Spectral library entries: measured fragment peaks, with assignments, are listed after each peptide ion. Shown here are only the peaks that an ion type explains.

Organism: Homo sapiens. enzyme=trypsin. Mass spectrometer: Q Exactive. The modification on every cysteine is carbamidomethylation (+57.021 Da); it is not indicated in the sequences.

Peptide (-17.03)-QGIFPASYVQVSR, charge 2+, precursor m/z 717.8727
BEGIN PEAKS
• 141.101 : 0.02 [internal PA-CO]
• 169.096 : 0.07 [internal PA]
• 175.118 : 0.08 [y1]
• 262.150 : 0.04 [y2]
• 282.142 : 0.02 [b3]
• 429.211 : 0.08 [b4]
• 708.871 : 0.04 [parent-H2O²⁺]
• 751.401 : 0.04 [y6]
• 838.440 : 0.30 [y7]
• 909.474 : 0.09 [y8]
• 989.510 : 0.04 [y9-NH3]
• 1006.527 : 1.00 [y9]
END PEAKS
Match confidence: 99%

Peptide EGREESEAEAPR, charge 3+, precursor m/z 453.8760
BEGIN PEAKS
• 158.093 : 0.07 [y1-NH3]
• 175.118 : 0.60 [y1]
• 255.144 : 0.31 [y2-NH3]
• 272.170 : 0.33 [y2]
• 325.164 : 0.13 [b3-H2O]
• 343.206 : 0.76 [y3]
• 472.252 : 0.94 [y4]
• 543.288 : 1.00 [y5]
• 583.244 : 0.39 [b5-H2O]
• 601.255 : 0.08 [b5]
• 670.273 : 0.32 [b6-H2O]
• 672.338 : 0.07 [y6]
• 688.294 : 0.08 [b6]
• 799.314 : 0.30 [b7-H2O]
• 817.333 : 0.39 [b7]
• 870.352 : 0.07 [b8-H2O]
• 888.371 : 0.08 [b8]
END PEAKS
Match confidence: 99%